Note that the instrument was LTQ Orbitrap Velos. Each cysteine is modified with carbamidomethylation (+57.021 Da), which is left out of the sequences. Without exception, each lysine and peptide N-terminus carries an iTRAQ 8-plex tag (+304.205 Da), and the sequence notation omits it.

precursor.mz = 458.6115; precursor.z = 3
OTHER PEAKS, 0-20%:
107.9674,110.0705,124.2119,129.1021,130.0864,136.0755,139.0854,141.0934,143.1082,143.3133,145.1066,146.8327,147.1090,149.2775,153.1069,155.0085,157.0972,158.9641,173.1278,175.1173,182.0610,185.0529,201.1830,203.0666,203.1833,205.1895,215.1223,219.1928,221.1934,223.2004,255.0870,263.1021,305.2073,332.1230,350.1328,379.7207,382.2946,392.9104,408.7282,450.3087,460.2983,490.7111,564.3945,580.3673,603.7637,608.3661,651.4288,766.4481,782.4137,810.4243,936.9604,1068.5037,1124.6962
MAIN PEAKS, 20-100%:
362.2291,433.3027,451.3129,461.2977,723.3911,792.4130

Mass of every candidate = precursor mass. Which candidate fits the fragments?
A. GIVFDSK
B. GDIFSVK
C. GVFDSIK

C, peptide GVFDSIK. Count of matched b and y ions: 2 for A, 2 for B and 9 for C.

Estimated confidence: confident
Annotation:
* 451.3129 = y1+
* 564.3945 = y2+
* 651.4288 = y3+
* 766.4481 = y4+
* 362.2291 = b1+
* 461.2977 = b2+
* 608.3661 = b3+
* 723.3911 = b4+
* 810.4243 = b5+
* 792.4130 = b5-H2O+
* 433.3027 = a2+
* 580.3673 = a3+
* 185.0529 = int(DS-H2O)
* 203.0666 = int(DS)
* 263.1021 = int(FD)
* 332.1230 = int(FDS-H2O)
* 350.1328 = int(FDS)
* 305.2073 = cleaved tag